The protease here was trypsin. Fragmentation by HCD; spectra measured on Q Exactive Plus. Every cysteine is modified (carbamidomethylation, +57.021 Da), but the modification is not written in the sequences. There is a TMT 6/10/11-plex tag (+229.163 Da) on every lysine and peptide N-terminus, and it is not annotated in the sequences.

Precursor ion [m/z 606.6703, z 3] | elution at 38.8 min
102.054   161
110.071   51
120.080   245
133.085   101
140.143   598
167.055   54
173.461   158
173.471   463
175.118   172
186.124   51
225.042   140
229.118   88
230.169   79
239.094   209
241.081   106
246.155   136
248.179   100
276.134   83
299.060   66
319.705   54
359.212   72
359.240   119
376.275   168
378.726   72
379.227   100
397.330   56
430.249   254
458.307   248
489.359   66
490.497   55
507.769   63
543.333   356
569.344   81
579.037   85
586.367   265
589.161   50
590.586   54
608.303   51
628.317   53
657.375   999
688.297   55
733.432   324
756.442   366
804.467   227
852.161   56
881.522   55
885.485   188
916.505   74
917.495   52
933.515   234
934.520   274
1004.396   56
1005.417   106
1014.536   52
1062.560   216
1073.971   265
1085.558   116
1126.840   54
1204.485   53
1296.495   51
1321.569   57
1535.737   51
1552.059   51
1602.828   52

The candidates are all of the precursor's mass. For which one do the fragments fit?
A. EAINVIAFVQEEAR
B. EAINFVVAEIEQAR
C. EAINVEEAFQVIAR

The answer is C. Count of matched b and y ions: 8 for A, 6 for B and 17 for C.

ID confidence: 99%
Assignments: 102.054 -> immonium E; 120.080 -> immonium F; 175.118 -> y1+; 229.118 -> int(VE); 230.169 -> intact tag; 246.155 -> y2+; 276.134 -> int(FQ); 359.212 -> b1+; 359.240 -> y3+; 430.249 -> b2+; 458.307 -> y4+; 543.333 -> b3+; 569.344 -> y5-NH3+; 586.367 -> y5+; 657.375 -> b4+; 733.432 -> y6+; 756.442 -> b5+; 804.467 -> y7+; 885.485 -> b6+; 933.515 -> y8+; 934.520 -> y8+ isotope; 1014.536 -> b7+; 1062.560 -> y9+; 1085.558 -> b8+